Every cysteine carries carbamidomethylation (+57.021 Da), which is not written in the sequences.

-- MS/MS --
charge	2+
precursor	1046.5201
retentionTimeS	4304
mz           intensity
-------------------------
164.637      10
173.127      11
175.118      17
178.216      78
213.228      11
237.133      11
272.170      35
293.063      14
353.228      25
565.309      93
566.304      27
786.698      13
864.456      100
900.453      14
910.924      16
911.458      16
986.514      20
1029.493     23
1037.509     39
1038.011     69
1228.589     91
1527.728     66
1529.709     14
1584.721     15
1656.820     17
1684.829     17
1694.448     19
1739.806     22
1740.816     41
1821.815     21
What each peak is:
175.12	y1 +R
272.17	y2 +P
1228.59	y10
1527.73	y13 +ALD
1739.81	y15 +PD
353.23	b3 +VPR
565.31	b5 +PD
864.46	b8 +ALD
1584.72	b14
910.92	b16^2+ +VH
1037.51	p-18^2+
1038.01	p-17^2+
237.13	int VH
1740.82	y15 iso1
Leading candidate: VPRPDALDNESWGFVHPR, 0.90
Modifications: none
Calculated mass: 2091.0286 Da
Mass error: -1.4 ppm
Source protein: Reticulophagy regulator 3 (RETREG3, Q86VR2)
Location: 116-133
Species: Homo sapiens
Neutral mass: 2091.026 Da
Order taken from the database: V1-R3, P4-D5, A6-D8, N9-F14, V15-H16

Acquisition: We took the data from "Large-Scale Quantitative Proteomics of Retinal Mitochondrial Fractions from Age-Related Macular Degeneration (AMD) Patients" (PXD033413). Taxon: Homo sapiens. Sample details: material: retinal pigment epithelium, organelle-enriched fraction; clinical group: no AMD (Minnesota Grading System stage 1). Enzyme: trypsin. MS/MS acquired on Orbitrap Fusion Lumos.